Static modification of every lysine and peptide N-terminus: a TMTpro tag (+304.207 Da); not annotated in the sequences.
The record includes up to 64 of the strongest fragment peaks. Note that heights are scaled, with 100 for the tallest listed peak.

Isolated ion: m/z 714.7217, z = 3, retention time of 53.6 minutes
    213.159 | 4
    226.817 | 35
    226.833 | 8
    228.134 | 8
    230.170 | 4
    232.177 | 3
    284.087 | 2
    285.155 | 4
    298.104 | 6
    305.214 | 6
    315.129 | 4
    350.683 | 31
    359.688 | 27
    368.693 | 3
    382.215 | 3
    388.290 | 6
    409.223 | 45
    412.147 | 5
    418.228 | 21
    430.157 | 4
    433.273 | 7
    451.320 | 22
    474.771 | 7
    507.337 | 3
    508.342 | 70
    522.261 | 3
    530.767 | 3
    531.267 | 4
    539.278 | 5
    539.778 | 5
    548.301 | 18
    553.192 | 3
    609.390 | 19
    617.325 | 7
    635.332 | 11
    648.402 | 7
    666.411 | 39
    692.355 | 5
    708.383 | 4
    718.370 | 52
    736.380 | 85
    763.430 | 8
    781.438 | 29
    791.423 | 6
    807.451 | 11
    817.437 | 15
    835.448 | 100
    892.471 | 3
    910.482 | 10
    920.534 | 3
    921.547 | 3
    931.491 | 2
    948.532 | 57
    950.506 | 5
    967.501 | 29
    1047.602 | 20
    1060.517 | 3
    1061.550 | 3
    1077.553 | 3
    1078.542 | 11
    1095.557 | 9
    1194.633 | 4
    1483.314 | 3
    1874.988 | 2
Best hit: GADSTVLVQGEN[Deamidated]GTGK (prob. 0.99)
Mods: deamidation on N12 | Theoretical neutral mass: 2141.1461 Da | Precursor mass error: -1.3 ppm | Intensity explained: 73% | Bond coverage: 14 of 15 | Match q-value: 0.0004 | Protein: Nitrogen fixation specific regulatory protein NifA (nifA, Q6MRD2) | Position in protein: 237-252 | Neutral mass: 2141.143 Da | Order not shown by the fragments: G1-A2
Ion assignments:
mz,ion
213.159,internal-VL
228.134,internal-VQ
285.155,internal-VQG
305.214,cleaved tag
315.129,internal-QGE
382.215,y5-H2O++
430.157,internal-QGEN[Deamidated]
433.273,b2
451.320,y1
508.342,y2
539.278,y8-H2O++
539.778,y8-H2O++ isotope
548.301,b3
609.390,y3
617.325,b4-H2O
635.332,b4
648.402,y4-H2O
666.411,y4
708.383,a5
718.370,b5-H2O
736.380,b5
763.430,y5-H2O
781.438,y5
807.451,a6
817.437,b6-H2O
835.448,b6
892.471,y6-H2O
910.482,y6
920.534,a7
948.532,b7
967.501,y7
1047.602,b8
1077.553,y8-H2O
1078.542,y8-NH3
1095.557,y8
1194.633,y9

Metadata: Protease for the digest: trypsin. The measurements were made on Orbitrap Fusion Lumos.